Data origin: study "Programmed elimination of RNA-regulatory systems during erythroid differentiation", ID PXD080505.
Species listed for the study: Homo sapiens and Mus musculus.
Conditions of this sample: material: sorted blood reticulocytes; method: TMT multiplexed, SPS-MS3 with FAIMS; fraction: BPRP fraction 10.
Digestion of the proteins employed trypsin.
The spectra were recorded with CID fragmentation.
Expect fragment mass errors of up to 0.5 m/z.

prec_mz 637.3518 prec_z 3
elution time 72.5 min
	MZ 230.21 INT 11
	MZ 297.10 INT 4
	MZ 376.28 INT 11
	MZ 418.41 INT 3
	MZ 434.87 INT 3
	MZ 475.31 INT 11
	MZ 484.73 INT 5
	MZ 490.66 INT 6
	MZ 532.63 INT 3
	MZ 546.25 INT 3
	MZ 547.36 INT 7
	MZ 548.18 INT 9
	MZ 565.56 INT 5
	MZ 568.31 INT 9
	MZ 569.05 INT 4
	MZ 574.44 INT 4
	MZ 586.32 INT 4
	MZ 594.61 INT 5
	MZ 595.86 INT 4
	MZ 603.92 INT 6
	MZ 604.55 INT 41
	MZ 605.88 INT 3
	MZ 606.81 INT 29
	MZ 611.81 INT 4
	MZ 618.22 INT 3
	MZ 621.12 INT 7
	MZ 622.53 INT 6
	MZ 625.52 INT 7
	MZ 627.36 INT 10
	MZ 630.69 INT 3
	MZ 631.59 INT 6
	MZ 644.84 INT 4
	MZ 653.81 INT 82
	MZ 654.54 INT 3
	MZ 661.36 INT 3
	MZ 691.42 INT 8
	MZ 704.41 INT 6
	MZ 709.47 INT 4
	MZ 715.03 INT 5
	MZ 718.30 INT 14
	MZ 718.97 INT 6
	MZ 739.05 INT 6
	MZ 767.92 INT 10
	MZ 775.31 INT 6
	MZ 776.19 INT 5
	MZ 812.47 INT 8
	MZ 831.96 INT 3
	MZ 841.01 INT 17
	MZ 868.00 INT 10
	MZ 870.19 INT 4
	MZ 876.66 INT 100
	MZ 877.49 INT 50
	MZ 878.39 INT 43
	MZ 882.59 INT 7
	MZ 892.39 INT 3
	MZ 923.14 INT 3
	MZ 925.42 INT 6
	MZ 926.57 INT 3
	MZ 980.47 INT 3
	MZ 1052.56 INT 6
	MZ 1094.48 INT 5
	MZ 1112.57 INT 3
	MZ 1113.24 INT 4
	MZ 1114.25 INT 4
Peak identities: no assignments
Sequences that fit: none found
Observed mass: 1909.034 Da